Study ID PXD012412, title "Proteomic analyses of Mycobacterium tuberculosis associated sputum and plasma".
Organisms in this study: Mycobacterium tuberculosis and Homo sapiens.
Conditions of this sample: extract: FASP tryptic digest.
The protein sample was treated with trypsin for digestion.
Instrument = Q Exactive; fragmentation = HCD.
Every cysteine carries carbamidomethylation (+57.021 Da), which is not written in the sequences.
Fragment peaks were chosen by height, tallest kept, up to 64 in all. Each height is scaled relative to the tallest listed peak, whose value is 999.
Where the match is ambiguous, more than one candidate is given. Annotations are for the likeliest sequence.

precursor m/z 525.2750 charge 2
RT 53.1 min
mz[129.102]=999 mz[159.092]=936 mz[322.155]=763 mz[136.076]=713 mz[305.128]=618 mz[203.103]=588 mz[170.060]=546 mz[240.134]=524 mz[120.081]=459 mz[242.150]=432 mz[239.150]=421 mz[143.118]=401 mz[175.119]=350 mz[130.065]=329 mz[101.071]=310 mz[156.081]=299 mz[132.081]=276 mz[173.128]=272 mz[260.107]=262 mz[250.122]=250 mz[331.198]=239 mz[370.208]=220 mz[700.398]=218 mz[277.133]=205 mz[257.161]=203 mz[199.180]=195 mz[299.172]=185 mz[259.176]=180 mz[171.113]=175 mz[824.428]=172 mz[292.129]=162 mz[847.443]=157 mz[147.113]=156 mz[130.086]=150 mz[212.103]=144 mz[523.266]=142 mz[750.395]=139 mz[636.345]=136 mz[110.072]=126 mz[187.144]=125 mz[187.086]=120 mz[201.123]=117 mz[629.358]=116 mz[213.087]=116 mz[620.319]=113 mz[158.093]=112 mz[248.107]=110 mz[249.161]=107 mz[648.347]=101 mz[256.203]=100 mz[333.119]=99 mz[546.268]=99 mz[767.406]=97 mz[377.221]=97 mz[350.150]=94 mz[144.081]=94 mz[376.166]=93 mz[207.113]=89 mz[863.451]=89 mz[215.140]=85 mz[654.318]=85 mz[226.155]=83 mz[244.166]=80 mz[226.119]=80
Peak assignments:
mz,ion
159.092,imm. W
322.155,a2
136.076,imm. Y
203.103,y2
242.150,int. AGL
101.071,imm. Q
331.198,y3
370.208,int. AGLQ
700.398,y7
299.172,int. GLQ
292.129,int. YAG
847.443,b7
629.358,y6
350.150,b2
863.451,y8
Potential peptides:
1. WYAGLQKPS (moderate, 70%)
2. anything else (very low, 30%)